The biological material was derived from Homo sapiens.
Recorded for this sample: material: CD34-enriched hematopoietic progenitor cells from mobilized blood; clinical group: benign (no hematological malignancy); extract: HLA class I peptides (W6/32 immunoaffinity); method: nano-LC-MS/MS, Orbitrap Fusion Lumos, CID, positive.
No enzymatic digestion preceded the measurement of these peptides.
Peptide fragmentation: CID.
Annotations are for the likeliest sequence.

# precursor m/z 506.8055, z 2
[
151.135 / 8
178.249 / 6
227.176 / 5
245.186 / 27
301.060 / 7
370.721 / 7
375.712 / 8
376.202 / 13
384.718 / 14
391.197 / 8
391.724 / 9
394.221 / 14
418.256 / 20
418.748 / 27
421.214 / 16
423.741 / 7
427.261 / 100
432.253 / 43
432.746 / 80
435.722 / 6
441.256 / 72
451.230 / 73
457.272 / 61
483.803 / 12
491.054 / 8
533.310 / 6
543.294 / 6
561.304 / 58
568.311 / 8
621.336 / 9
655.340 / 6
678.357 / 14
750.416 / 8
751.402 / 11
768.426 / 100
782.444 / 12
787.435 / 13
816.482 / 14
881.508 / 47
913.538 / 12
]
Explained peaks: [(245.186, "y2"), (816.482, "y7"), (913.538, "y8"), (457.272, "y8(2+)"), (568.311, "b5"), (655.340, "b6"), (768.426, "b7"), (384.718, "b7(2+)"), (881.508, "b8"), (441.256, "b8(2+)"), (227.176, "y2-H2O"), (750.416, "b7-H2O"), (751.402, "b7-NH3"), (375.712, "b7-H2O(2+)"), (376.202, "b7-NH3(2+)"), (432.253, "b8-H2O(2+)"), (432.746, "b8-NH3(2+)")]
Plausible peptides:
- VPKENSLIL (99%)
Modified residues: none
Elemental formula: C46H81N11O14
Calculated monoisotopic mass: 1011.5964 Da
Share of listed intensity explained: 54%
Bonds covered: 6 of 8
Protein: THO complex subunit 6 (THOC6, Q86W42)
Position in protein: 135-143
Species: Homo sapiens
Stretches of unproven order: K3-N5
Likely also present: GLYGGLPPTH/2 at m/z 506.27, with b4 391.197, y4 451.230, b6 561.304, y6 621.336, y7 678.357